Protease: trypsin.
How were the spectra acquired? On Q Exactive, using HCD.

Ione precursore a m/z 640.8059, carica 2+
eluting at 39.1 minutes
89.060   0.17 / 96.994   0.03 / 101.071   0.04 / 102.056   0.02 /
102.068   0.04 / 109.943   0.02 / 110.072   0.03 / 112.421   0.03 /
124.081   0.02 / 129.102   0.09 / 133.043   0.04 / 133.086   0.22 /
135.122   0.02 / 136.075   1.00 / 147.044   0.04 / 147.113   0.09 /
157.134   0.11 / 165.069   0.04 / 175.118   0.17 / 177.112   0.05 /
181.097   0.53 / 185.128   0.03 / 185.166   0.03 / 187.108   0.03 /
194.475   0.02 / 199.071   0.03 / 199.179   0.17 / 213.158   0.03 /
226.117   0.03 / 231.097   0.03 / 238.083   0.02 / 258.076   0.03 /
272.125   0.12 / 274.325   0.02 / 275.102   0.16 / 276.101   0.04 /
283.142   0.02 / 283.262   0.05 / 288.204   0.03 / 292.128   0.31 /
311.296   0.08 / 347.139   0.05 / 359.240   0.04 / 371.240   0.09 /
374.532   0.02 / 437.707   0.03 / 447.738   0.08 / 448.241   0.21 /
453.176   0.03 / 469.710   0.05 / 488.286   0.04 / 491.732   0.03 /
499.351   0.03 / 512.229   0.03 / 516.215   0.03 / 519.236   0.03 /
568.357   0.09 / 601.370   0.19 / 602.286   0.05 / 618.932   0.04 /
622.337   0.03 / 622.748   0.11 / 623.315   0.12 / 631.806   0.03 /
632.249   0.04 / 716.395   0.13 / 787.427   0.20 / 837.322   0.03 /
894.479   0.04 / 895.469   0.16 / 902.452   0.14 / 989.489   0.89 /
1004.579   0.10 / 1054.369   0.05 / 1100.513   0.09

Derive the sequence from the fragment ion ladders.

A precursor at m/z 640.8059 with charge 2+ means a neutral mass of 1279.597 Da.

y ions in order from the C-terminus, measured from water plus a proton (19.018):
y1 175.118: +156.100 = R
y2 288.204: +113.086 = L/I
y3 359.240: +71.036 = A
y4 488.286: +129.046 = E
y5 601.370: +113.084 = L/I
y6 716.395: +115.025 = D
y7 787.427: +71.032 = A
y8 902.452: +115.025 = D
y9 989.489: +87.037 = S
Mass difference, last y ion to MH+: 291.12 = a gap that may be Q + Y (this step gives no order)

Sequence with mass gaps: <gap 291.12>SDADLEALR. L stands for leucine or isoleucine, which have the same mass.

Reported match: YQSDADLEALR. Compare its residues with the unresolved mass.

- YQ: calculated 291.122, observed 291.12
The peptide's calculated mass is 1279.604 Da.

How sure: 99%
Marked peaks: 101.071: Q immonium, 102.056: E immonium, 136.075: Y immonium, 157.134: internal-AL-CO, 175.118: y1, 185.128: internal-AL, 275.102: b2-NH3, 288.204: y2, 292.128: b2, 359.240: y3, 488.286: y4, 601.370: y5, 631.806: p-H2O++, 716.395: y6, 787.427: y7, 902.452: y8, 989.489: y9, 1100.513: y10-NH3